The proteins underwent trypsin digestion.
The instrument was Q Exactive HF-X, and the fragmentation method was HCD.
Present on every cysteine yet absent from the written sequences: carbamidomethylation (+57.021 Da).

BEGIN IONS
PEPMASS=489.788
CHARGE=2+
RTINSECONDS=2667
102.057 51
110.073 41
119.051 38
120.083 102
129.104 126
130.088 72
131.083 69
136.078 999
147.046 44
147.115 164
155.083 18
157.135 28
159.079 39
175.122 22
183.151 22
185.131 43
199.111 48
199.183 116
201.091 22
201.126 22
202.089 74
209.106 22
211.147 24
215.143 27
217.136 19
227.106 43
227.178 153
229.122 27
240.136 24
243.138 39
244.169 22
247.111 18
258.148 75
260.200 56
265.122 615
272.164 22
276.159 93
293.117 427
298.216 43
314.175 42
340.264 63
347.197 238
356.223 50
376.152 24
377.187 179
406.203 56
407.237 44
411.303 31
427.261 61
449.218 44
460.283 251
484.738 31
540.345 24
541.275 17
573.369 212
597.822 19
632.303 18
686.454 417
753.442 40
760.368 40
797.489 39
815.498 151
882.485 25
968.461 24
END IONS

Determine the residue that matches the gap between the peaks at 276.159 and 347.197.
Subtraction gives 71.038, which matches the residue mass of alanine (A) (71.037).

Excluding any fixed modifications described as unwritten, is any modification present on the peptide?
Modifications to report: none.

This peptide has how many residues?
The peptide is 8 residues long.

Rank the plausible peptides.
YEIIIAEK (prob. 99%)

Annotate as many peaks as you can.
102.057	immonium E
129.104	y1-H2O
130.088	y1-NH3
136.078	immonium Y
147.115	y1
157.135	IA-CO internal
185.131	IA internal
199.183	II-CO internal
201.091	AE internal
215.143	EI-CO internal
227.178	II internal
243.138	EI internal
258.148	y2-H2O
265.122	a2
276.159	y2
293.117	b2
298.216	IIA internal
314.175	IAE internal
340.264	III internal
347.197	y3
356.223	EII internal
406.203	b3
411.303	IIIA internal
427.261	IIAE internal
460.283	y4
573.369	y5
686.454	y6
797.489	y7-H2O
815.498	y7

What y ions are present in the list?
y1, y2, y3, y4, y5, y6 and y7.